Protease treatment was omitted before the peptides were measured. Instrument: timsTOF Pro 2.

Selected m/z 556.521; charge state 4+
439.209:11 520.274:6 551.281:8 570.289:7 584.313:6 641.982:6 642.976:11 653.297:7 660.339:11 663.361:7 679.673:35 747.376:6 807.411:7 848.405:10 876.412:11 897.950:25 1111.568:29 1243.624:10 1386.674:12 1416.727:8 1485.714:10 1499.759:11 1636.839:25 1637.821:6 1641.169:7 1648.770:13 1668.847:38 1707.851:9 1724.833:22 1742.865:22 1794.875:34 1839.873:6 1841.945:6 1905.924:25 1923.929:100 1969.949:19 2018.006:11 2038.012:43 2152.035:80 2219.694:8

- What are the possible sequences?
  ADIESAHIEREEYKLKEY - 99%

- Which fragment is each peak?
  439.209 [y3], 551.281 [y8^2+], 1386.674 [y10], 1499.759 [y11], 1636.839 [y12], 1707.851 [y13], 1794.875 [y14], 897.950 [y14^2+], 1923.929 [y15], 641.982 [y15^3+], 679.673 [y16^3+], 2152.035 [y17], 663.361 [y5-NH3], 1905.924 [y15-H2O], 1637.821 [y12 isotope]